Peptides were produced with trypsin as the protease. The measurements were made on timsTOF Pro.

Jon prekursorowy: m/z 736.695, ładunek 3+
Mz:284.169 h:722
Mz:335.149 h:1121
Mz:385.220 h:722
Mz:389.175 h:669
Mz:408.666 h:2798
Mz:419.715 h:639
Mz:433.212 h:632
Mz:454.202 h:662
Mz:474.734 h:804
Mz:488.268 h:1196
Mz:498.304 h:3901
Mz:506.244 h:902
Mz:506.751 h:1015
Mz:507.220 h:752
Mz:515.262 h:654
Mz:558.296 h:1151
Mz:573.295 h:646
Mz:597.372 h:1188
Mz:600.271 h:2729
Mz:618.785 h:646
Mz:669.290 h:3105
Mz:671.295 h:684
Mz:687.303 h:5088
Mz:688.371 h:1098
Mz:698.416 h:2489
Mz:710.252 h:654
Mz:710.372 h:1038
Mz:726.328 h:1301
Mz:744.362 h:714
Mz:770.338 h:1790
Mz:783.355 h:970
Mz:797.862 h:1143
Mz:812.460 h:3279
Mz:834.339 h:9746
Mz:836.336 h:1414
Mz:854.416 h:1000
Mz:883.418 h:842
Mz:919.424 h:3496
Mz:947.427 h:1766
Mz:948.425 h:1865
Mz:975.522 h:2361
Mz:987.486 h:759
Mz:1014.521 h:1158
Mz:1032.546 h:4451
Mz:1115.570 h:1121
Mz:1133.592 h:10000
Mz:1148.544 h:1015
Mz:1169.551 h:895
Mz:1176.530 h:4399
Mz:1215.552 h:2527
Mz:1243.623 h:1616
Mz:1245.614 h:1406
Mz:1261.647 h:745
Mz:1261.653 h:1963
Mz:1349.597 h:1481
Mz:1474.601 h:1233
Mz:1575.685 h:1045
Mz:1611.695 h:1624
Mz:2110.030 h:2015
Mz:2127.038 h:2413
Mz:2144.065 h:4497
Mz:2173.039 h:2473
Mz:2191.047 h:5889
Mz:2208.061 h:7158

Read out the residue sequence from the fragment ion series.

Precursor at m/z 736.695 and 3+, hence neutral mass 2207.063 Da.

The y series is read from the C-terminus and starts from water plus a proton (19.018):
y2 284.169: +265.151 = maybe H + K; order not shown
y3 385.220: +101.051 = T
y4 498.304: +113.084 = L/I
y5 597.372: +99.068 = V
y6 698.416: +101.044 = T
y7 812.460: +114.044 = N
y8 975.522: +163.062 = Y
y9 1032.546: +57.024 = G
y10 1133.592: +101.046 = T
y11 1261.653: +128.061 = Q
Last y ion to MH+: 946.42 = an unread stretch

With a proton (1.007) as the starting point, the b ladder from the N-terminus reads:
b 600.271: +599.264 = an unread stretch
b 687.303: +87.032 = S
b 834.339: +147.036 = M(+15.99)
b 947.427: +113.088 = L/I
b 1176.530: +229.103 = maybe Q + T; order not shown
b 1611.695: +435.165 = an unread stretch

Result: <599.264>SM[+15.9949]LQTGYNTVLT<265.151>, incomplete where a mass is shown. Mass does not tell L from I, so L stands for either.

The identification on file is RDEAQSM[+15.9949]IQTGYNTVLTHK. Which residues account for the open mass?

RDEAQ weighs 599.266, for the gap of 599.264.
HK weighs 265.154, for the gap of 265.151.
Whole peptide: calculated 2207.064 Da, measured 2207.063.

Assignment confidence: 99%
Labelled peaks:
* 284.169 = y2
* 335.149 = b6-H2O²⁺
* 385.220 = y3
* 408.666 = b7-H2O²⁺
* 454.202 = b4-H2O
* 488.268 = y8²⁺
* 498.304 = y4
* 558.296 = y10-H2O²⁺
* 597.372 = y5
* 600.271 = b5
* 669.290 = b6-H2O
* 687.303 = b6
* 698.416 = y6
* 770.338 = b7-CH4SO
* 812.460 = y7
* 834.339 = b7
* 883.418 = b8-CH4SO
* 919.424 = a8
* 947.427 = b8
* 948.425 = b8 isotope
* 975.522 = y8
* 1014.521 = y9-H2O
* 1032.546 = y9
* 1115.570 = y10-H2O
* 1133.592 = y10
* 1169.551 = b11-CH4SO
* 1176.530 = b10
* 1215.552 = b11-H2O
* 1243.623 = y11-H2O
* 1261.653 = y11
* 1611.695 = b14
* 2208.061 = precursor